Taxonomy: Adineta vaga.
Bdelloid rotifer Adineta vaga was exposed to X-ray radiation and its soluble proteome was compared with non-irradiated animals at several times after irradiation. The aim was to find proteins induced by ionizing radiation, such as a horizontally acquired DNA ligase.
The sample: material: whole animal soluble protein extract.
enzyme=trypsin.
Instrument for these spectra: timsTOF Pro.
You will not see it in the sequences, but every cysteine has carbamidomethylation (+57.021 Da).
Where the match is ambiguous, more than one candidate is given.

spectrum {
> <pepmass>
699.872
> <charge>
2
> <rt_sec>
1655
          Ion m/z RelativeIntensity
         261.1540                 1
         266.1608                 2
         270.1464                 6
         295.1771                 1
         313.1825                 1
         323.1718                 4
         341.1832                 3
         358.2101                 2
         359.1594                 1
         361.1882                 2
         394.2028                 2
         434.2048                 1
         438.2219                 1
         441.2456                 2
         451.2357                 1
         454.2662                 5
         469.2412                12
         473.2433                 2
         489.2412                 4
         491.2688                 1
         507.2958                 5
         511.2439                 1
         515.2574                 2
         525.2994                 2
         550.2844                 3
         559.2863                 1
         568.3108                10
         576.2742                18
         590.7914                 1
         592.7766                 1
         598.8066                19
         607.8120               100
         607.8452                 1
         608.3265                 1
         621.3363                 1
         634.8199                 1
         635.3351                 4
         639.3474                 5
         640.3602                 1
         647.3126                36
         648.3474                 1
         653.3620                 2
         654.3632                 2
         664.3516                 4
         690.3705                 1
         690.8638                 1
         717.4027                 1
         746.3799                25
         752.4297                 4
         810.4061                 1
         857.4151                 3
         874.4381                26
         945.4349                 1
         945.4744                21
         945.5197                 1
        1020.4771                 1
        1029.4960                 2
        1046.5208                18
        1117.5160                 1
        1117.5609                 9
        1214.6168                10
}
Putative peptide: ALPATAQVASQEGR [very strong]
Chemical formula: C58H99N19O21
Matched intensity: 87%
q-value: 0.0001
Ions assigned: 270.1464 is int. PAT, 341.1832 is int. PATA, 454.2662 is b5, 469.2412 is int. PATAQ, 473.2433 is y9 2+, 489.2412 is y4, 507.2958 is b6-H2O, 515.2574 is y10-NH3 2+, 525.2994 is b6, 550.2844 is y11-H2O 2+, 559.2863 is y11 2+, 568.3108 is int. PATAQV, 576.2742 is y5, 598.8066 is y12-H2O 2+, 607.8120 is y12 2+, 647.3126 is y6, 653.3620 is b7, 664.3516 is y13 2+, 690.8638 is precursor-H2O 2+, 746.3799 is y7, 752.4297 is b8, 857.4151 is y8-NH3, 874.4381 is y8, 945.4744 is y9, 1029.4960 is y10-NH3, 1046.5208 is y10, 1117.5609 is y11, 1214.6168 is y12